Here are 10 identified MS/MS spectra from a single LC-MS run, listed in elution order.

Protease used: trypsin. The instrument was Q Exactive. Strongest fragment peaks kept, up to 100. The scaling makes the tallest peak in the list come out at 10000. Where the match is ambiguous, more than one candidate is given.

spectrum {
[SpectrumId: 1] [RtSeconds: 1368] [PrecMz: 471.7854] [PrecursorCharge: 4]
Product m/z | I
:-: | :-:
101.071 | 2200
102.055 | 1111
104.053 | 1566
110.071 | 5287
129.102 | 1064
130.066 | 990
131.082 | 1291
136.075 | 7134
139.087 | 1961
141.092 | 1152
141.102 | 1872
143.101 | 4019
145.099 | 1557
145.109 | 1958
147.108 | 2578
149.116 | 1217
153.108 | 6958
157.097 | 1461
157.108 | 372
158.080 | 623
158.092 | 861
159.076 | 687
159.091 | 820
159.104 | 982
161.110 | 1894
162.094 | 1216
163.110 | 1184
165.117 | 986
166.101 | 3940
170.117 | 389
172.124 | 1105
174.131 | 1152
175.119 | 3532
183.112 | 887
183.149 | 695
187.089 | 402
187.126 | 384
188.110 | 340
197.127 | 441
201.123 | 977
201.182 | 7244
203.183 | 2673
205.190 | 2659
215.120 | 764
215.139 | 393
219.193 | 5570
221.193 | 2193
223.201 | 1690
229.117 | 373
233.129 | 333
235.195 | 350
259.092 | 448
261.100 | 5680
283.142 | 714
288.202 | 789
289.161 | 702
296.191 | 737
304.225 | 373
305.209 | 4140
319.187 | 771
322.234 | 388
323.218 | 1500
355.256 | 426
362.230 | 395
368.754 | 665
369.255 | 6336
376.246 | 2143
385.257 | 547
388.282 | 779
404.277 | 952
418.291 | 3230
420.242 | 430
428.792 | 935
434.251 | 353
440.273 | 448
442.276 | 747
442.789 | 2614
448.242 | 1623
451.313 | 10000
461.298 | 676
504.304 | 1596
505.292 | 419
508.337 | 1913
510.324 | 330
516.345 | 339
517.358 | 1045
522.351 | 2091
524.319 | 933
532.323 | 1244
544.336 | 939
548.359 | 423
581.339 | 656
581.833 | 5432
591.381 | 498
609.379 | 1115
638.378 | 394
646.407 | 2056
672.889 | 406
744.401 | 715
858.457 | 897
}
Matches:
1) [+304.2054]-K[+304.2054]FYDLSAK[+304.2054], probability 90%
Molecular formula: C67[13C]21H142N19[15N]3O22
Monoisotopic mass: 1883.1285 Da
Source protein: Glutathione peroxidase (B5AAW7)
Residues: 7-14
Fragment assignments: Y immonium 136.08 | y3-18^2+ 296.19 | cleaved tag 305.21 | b1^2+ 369.26 | b2^2+ 442.79 | y1 451.31 | y2 522.35 | b3^2+ 524.32 | b4^2+ 581.83 | y3 609.38 | b5^2+ 638.38 | b6-18^2+ 672.89

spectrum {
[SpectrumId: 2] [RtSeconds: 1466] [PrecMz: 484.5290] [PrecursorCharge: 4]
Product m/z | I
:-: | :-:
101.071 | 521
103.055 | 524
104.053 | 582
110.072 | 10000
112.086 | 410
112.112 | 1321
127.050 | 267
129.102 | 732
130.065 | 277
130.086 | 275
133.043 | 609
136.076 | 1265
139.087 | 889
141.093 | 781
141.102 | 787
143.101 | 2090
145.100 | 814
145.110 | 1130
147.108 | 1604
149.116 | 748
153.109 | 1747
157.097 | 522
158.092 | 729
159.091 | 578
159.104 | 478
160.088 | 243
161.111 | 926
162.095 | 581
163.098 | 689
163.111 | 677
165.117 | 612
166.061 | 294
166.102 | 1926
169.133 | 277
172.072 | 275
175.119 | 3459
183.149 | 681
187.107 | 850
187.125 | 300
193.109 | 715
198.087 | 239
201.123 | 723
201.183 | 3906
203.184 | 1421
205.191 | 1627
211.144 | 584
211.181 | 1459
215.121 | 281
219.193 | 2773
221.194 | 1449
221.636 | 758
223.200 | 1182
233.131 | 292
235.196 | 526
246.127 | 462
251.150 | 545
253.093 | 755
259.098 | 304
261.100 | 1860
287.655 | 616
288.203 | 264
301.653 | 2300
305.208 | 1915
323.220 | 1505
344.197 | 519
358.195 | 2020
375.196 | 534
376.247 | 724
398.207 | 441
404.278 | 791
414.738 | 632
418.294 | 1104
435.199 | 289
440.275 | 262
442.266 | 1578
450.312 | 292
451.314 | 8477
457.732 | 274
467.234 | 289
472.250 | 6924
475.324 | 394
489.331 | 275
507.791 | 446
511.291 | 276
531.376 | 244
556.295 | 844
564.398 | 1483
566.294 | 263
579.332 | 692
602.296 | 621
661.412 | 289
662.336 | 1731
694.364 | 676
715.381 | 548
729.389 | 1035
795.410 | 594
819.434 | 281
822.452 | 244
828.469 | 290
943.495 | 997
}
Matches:
1) [+304.2054]-HC[+57.0215]ILDVSGNAIK[+304.2054], probability 99%
Molecular formula: C70[13C]14H143N23[15N]2O24S
Monoisotopic mass: 1934.0869 Da
Fragment assignments: H immonium 110.07 | C(cam) immonium 133.04 | b1^2+ 221.64 | b2^2+ 301.65 | cleaved tag 305.21 | b3^2+ 358.20 | b4^2+ 414.74 | b1 442.27 | y1 451.31 | b5^2+ 472.25 | b7-18^2+ 556.30 | y2 564.40 | b2 602.30 | b3 715.38 | b4 828.47 | b5 943.50

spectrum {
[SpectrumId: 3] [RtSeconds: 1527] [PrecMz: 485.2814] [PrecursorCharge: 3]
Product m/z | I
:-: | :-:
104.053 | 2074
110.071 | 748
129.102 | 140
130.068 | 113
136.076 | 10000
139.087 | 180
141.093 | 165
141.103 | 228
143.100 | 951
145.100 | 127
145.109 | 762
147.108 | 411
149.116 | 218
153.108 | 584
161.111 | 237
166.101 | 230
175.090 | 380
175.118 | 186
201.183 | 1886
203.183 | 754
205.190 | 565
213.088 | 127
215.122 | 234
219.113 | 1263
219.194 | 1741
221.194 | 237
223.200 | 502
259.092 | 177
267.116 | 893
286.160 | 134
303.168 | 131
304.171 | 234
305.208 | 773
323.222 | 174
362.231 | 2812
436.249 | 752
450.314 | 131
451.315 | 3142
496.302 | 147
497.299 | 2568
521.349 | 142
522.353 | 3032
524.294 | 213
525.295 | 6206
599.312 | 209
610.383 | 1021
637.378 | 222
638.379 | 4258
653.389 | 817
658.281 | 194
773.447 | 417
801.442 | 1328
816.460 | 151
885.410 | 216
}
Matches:
1) [+304.2054]-GYIYMAK[+304.2054], probability 99%
Molecular formula: C54[13C]14H108N14[15N]2O16S
Monoisotopic mass: 1452.8260 Da
Source protein: Cathepsin L (CTSL, A0A0D5MDN3)
Residues: 314-320
Fragment assignments: M immonium 104.05 | Y immonium 136.08 | cleaved tag 305.21 | b1 362.23 | y1 451.32 | a2 497.30 | y2 522.35 | b2 525.30 | a3 610.38 | b3 638.38 | y3 653.39 | a4 773.45 | b4 801.44 | y4 816.46

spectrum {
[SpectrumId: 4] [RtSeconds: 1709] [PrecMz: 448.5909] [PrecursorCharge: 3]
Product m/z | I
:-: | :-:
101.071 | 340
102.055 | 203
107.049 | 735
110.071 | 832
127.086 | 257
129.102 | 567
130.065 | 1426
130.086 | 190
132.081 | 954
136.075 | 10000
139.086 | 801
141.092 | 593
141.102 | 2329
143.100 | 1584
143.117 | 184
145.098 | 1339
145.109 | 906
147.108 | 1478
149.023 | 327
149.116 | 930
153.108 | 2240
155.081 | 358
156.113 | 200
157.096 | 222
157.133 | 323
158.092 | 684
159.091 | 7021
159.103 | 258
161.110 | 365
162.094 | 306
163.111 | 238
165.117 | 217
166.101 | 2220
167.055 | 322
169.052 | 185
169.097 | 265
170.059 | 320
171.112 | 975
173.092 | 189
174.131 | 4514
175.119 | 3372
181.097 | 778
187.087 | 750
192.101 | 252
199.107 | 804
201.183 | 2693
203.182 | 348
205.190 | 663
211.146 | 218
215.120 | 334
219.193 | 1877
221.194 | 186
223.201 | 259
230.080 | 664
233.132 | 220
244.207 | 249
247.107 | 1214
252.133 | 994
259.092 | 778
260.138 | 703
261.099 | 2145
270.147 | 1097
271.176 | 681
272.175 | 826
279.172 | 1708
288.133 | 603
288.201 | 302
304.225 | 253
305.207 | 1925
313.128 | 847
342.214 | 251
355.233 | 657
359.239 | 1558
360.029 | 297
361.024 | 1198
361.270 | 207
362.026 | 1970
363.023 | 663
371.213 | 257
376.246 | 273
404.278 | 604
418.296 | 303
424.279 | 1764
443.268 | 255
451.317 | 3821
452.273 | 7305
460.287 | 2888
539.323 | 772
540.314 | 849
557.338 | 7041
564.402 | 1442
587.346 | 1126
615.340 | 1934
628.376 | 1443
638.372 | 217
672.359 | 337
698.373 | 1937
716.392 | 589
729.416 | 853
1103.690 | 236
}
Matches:
1) [+304.2054]-FYTAPTAIR, probability 99%
Molecular formula: C56[13C]7H98N15[15N]O16
Monoisotopic mass: 1342.7552 Da
Fragment assignments: Y immonium 136.08 | internal-AP-28 141.10 | internal-TA-18 155.08 | y1-17 158.09 | internal-AP 169.10 | internal-PT-28 171.11 | internal-TA 173.09 | y1 175.12 | internal-PT-18 181.10 | internal-PT 199.11 | y2-17 271.18 | y5^2+ 279.17 | y2 288.20 | y3-17 342.21 | y3 359.24 | a1 424.28 | b1 452.27 | y4 460.29 | y5-18 539.32 | y5-17 540.31 | y5 557.34 | a2 587.35 | b2 615.34 | y6 628.38 | b3-18 698.37 | b3 716.39 | y7 729.42

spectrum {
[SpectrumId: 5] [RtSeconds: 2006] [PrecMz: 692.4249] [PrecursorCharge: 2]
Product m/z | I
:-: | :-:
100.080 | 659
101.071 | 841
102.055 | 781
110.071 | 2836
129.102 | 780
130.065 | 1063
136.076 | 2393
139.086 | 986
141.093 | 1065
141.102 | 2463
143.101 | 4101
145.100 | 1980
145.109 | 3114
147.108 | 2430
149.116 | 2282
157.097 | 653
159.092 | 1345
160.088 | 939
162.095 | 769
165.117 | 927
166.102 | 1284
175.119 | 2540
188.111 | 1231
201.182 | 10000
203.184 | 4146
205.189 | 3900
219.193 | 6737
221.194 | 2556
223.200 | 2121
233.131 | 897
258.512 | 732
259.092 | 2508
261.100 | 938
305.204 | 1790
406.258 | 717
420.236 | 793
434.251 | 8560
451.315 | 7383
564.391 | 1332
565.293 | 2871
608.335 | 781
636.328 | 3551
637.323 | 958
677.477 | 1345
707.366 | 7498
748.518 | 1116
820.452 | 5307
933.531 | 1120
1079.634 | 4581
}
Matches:
1) [+304.2054]-EMAALIK[+304.2054], probability 99%
Molecular formula: C48[13C]14H110N14[15N]2O16S
Monoisotopic mass: 1382.8417 Da
Source protein: Aspartate aminotransferase (GOT2, A0A7R5U4W7)
Residues: 177-183
Fragment assignments: E immonium 102.06 | a1 406.26 | b1 434.25 | y1 451.32 | y2 564.39 | b2 565.29 | a3 608.34 | b3 636.33 | y3 677.48 | b4 707.37 | y4 748.52 | b5 820.45 | b6 933.53

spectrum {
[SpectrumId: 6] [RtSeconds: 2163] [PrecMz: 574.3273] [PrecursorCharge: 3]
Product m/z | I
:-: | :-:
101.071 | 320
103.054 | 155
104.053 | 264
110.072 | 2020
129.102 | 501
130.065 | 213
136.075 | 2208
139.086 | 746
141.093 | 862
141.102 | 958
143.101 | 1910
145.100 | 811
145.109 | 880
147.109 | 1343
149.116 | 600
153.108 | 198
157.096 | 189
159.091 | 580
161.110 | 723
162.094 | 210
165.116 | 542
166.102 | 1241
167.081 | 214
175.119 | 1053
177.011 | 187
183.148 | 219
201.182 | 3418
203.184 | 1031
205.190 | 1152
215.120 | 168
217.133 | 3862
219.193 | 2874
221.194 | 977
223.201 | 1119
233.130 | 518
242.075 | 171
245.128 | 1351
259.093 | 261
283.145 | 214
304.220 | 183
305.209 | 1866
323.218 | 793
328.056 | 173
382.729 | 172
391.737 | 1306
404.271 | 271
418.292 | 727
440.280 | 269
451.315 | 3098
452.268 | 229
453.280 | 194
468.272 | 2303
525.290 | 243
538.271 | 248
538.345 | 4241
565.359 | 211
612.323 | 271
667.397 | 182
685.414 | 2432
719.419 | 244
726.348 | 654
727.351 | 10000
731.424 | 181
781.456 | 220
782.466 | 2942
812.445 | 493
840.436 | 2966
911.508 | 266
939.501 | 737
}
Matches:
1) [+304.2054]-YGSDIVPFSK[+304.2054], probability 99%
Molecular formula: C66[13C]14H125N17[15N]2O22
Monoisotopic mass: 1719.9657 Da
Fragment assignments: Y immonium 136.08 | internal-PF-28 217.13 | internal-PF 245.13 | cleaved tag 305.21 | y4-18^2+ 382.73 | y4^2+ 391.74 | a1 440.28 | y1 451.32 | b1 468.27 | b2 525.29 | y2 538.35 | b3 612.32 | y3-18 667.40 | y3 685.41 | b4 727.35 | y4 782.47 | a5 812.45 | b5 840.44 | a6 911.51 | b6 939.50

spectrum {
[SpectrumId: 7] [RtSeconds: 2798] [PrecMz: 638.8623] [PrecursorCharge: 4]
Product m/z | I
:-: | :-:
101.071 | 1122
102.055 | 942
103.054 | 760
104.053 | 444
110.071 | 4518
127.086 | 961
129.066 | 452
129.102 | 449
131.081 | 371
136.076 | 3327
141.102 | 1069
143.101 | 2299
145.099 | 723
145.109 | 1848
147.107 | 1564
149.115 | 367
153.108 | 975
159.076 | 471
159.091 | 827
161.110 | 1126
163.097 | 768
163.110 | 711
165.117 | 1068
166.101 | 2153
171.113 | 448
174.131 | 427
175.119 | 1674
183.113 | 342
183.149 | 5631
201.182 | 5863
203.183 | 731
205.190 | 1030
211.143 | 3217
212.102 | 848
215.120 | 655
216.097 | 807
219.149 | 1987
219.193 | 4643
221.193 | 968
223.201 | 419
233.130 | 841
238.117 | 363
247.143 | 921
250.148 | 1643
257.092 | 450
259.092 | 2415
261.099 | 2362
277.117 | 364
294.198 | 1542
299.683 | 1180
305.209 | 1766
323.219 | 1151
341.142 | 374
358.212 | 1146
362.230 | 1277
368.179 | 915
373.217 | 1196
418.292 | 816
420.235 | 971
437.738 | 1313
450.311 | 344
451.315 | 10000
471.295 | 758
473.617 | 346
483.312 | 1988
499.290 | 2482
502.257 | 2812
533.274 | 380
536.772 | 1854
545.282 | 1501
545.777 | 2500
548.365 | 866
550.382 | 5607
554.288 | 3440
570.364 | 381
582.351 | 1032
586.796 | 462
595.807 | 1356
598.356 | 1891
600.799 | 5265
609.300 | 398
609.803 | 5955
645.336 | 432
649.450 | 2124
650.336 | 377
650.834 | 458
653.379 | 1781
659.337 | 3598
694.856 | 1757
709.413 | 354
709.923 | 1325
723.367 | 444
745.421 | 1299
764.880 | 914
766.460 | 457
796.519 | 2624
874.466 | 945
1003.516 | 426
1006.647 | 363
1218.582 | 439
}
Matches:
1) [+304.2054]-GHVFEESQVAGTPIFVVK[+304.2054], probability 99%
Molecular formula: C104[13C]14H186N28[15N]2O32
Monoisotopic mass: 2551.4260 Da
Source protein: Elongation factor 2 (Q8AY86)
Residues: 114-131
Fragment assignments: Q immonium 101.07 | E immonium 102.06 | H immonium 110.07 | internal-AG 129.07 | internal-GT-28 131.08 | internal-GT 159.08 | internal-VA 171.11 | internal-PI-28 183.15 | internal-PI 211.14 | internal-SQ 216.10 | internal-VF-28 219.15 | internal-VF 247.14 | b2^2+ 250.15 | internal-EE 259.09 | internal-FE 277.12 | b3^2+ 299.68 | cleaved tag 305.21 | internal-PIF 358.21 | b1 362.23 | b4^2+ 373.22 | b5^2+ 437.74 | y1 451.32 | a2 471.30 | b2 499.29 | b6^2+ 502.26 | b7-18^2+ 536.77 | b7^2+ 545.78 | y2 550.38 | a3 570.36 | b3 598.36 | b8-18^2+ 600.80 | b8^2+ 609.80 | y3 649.45 | b9-18^2+ 650.34 | b9-18^2+ M+1 650.83 | b9^2+ 659.34 | b10^2+ 694.86 | b11^2+ 723.37 | b4 745.42 | b12-18^2+ 764.88 | y12-18^2+ 766.46 | y4 796.52 | b5 874.47 | b6 1003.52 | y6 1006.65

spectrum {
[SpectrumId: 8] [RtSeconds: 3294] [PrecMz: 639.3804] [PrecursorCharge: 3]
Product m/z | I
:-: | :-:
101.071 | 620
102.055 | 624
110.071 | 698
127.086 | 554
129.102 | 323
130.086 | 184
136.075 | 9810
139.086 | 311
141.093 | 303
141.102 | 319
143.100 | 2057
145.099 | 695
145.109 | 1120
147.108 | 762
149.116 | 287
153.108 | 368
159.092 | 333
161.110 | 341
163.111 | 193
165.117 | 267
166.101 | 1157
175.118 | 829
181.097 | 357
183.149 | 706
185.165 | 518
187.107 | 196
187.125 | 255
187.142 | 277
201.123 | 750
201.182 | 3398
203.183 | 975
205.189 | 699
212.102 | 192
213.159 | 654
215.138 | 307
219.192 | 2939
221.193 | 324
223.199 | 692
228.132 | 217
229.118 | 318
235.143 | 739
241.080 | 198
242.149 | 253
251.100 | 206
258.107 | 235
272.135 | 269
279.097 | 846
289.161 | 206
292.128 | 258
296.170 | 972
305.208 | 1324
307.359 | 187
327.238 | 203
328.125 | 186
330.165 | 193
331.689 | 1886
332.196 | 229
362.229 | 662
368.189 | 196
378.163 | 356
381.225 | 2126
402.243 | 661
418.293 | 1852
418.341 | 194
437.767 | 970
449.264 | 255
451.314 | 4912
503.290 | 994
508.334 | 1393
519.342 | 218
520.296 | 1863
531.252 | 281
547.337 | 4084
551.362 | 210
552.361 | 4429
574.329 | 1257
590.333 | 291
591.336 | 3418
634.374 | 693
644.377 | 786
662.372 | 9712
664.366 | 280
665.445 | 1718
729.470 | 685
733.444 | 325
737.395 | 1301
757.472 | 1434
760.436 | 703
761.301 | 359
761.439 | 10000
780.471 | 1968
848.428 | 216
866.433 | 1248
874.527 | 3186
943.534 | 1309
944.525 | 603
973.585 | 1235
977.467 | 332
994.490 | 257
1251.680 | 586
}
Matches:
1) [+304.2054]-GSAAAVIVYDITK[+304.2054], probability 99%
Molecular formula: C73[13C]14H146N20[15N]2O25
Monoisotopic mass: 1915.1240 Da
Fragment assignments: Y immonium 136.08 | internal-VI-28 185.17 | internal-IT-28 187.14 | internal-DI-28 201.12 | internal-VI 213.16 | internal-IT 215.14 | internal-DI 229.12 | internal-AAV 242.15 | internal-YD-28 251.10 | internal-YD 279.10 | cleaved tag 305.21 | internal-DIT 330.17 | b1 362.23 | internal-VYD 378.16 | b2 449.26 | y1 451.31 | b3 520.30 | y2 552.36 | b4 591.34 | a5 634.37 | b5 662.37 | y3 665.45 | a6 733.44 | b6 761.44 | y4 780.47 | b7 874.53 | y5 943.53 | b8 973.59 | b10 1251.68

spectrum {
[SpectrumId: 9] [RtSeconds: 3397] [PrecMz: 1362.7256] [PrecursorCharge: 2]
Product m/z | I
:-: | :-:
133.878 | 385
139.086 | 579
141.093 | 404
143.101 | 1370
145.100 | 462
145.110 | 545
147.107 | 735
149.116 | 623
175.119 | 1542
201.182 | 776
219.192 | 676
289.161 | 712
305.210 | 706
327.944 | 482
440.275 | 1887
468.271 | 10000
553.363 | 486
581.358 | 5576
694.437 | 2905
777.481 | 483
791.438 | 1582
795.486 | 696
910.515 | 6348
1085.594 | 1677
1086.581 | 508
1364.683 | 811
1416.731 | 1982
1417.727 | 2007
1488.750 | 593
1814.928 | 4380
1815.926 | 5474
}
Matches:
1) [+304.2054]-YILTDPTEAPSFPLGVLTSENR, probability 90%
Molecular formula: C116[13C]7H194N29[15N]O39
Monoisotopic mass: 2723.4325 Da
Source protein: Carnitine O-palmitoyltransferase 2, mitochondrial (A0A192ABE1)
Residues: 286-307
Fragment assignments: y1 175.12 | y2 289.16 | cleaved tag 305.21 | a1 440.28 | b1 468.27 | a2 553.36 | b2 581.36 | b3 694.44 | b4-18 777.48 | b4 795.49 | b5 910.52 | y10 1085.59 | y13 1416.73 | y13 M+1 1417.73 | y17 1814.93 | y17 M+1 1815.93

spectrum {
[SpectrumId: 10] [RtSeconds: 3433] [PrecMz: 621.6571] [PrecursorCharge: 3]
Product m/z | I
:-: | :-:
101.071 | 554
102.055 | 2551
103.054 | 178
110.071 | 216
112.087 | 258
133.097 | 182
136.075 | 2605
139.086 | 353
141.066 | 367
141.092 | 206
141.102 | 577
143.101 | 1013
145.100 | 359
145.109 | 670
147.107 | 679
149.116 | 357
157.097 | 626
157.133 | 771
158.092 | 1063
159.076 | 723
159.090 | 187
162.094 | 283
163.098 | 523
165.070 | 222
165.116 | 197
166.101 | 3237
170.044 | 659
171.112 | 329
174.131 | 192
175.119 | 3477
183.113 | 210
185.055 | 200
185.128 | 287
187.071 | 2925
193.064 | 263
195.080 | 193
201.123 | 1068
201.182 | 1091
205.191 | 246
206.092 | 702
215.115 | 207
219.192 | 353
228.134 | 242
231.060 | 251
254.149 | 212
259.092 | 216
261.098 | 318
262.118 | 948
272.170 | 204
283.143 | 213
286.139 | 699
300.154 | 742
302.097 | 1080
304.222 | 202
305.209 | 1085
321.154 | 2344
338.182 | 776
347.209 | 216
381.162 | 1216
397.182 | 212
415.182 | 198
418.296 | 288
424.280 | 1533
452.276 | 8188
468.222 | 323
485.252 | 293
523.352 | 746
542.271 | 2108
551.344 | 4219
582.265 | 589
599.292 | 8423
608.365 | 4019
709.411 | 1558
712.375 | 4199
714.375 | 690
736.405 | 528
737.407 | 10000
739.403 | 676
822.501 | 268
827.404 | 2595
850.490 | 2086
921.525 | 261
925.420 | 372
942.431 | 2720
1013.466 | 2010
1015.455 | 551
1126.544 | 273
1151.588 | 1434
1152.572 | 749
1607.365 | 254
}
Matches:
1) [+304.2054]-FVGELADDLGGFYR, probability 99%
Molecular formula: C79[13C]7H127N20[15N]O25
Monoisotopic mass: 1861.9517 Da
Source protein: Aminopeptidase (G8FZR0)
Residues: 170-183
Fragment assignments: E immonium 102.06 | R-17 immonium 112.09 | Y immonium 136.08 | internal-VG 157.10 | internal-LA-28 157.13 | y1-17 158.09 | internal-GE-28 159.08 | internal-LG 171.11 | y1 175.12 | internal-LA 185.13 | internal-GE 187.07 | internal-LGG 228.13 | internal-DD 231.06 | internal-GGF 262.12 | internal-VGE 286.14 | y5^2+ 300.15 | internal-ADD 302.10 | cleaved tag 305.21 | y2-17 321.15 | y2 338.18 | internal-LADD 415.18 | a1 424.28 | b1 452.28 | y3-17 468.22 | y3 485.25 | a2 523.35 | y4 542.27 | b2 551.34 | y5-17 582.27 | y5 599.29 | b3 608.37 | y6 712.38 | b4 737.41 | a5 822.50 | y7 827.40 | b5 850.49 | b6 921.53 | y8-17 925.42 | y8 942.43 | y9 1013.47 | y10 1126.54 | b8 1151.59